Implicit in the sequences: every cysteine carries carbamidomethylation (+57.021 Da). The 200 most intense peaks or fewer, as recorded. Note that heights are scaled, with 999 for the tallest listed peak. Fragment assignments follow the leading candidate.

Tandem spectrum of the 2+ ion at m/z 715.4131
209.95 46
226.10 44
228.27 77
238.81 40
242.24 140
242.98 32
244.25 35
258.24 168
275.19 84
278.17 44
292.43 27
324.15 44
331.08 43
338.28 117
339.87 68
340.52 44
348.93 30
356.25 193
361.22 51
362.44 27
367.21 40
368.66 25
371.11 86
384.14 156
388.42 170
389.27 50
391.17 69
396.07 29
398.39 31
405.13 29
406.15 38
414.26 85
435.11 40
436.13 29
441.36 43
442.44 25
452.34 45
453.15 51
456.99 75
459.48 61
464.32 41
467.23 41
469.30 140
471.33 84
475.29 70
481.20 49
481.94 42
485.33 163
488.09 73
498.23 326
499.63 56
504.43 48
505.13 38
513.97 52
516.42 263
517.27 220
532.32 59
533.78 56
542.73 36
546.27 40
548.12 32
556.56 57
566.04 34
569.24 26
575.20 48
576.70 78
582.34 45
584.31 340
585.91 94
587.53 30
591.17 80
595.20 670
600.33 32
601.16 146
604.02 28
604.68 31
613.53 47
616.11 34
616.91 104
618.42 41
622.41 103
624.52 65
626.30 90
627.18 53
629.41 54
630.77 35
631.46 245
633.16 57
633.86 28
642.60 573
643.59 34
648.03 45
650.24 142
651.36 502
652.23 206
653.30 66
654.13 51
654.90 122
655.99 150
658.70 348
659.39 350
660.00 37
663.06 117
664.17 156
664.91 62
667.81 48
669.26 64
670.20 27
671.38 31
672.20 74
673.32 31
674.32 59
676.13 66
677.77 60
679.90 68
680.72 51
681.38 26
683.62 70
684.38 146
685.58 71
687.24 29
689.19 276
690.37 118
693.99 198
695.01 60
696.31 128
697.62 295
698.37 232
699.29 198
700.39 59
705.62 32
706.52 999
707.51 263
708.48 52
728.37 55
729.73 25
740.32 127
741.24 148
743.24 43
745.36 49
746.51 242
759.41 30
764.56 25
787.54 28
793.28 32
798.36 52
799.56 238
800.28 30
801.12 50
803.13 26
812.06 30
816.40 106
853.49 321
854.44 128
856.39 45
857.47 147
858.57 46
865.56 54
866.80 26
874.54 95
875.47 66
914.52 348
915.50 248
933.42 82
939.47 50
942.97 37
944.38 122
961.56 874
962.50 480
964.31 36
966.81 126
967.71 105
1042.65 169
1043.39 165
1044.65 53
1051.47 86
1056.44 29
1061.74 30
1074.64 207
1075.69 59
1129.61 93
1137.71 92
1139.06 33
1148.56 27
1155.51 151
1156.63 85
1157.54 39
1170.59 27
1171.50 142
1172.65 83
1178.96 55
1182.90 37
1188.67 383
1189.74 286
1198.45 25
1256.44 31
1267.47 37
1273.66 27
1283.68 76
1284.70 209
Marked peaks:
- y2, 275.19
- y3, 388.42
- y4, 516.42
- y5, 631.46
- y6, 746.51
- y7, 874.54
- y8, 961.56
- y9, 1074.64
- y10, 1188.67
- y10(2+), 595.20
- b2, 242.24
- b3, 356.25
- b4, 469.30
- b6, 684.38
- b7, 799.56
- b8, 914.52
- b9, 1042.65
- b11, 1283.68
- b11(2+), 642.60
- y2-NH3, 258.24
- y7-NH3, 857.47
- b3-H2O, 338.28
- b4-NH3, 452.34
- b10-H2O, 1137.71
- a4, 441.36
- parent-H2O(2+), 706.52
- y3 M+1, 389.27
- y7-NH3 M+1, 858.57
- y7 M+1, 875.47
- b8 M+1, 915.50
- y8 M+1, 962.50
- y9 M+1, 1075.69
- y10 M+1, 1189.74
Rank 1: LKNLSQDDKLQK - high
Modified residues: none
Explained intensity: 38%
Bond coverage: 10 of 11
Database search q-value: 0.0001
Observed mass: 1428.812 Da
Residues whose order the peaks leave open: L1-K2

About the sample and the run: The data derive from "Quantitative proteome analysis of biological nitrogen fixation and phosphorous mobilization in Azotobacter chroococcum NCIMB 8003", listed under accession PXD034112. Experimental condition: organism: Azotobacter chroococcum; strain: NCIMB 8003; material: cells. The peptides come from proteins digested with trypsin. The fragmentation method was CID, and the measurements were made on Orbitrap Fusion. Fragment tolerance: 0.5 m/z.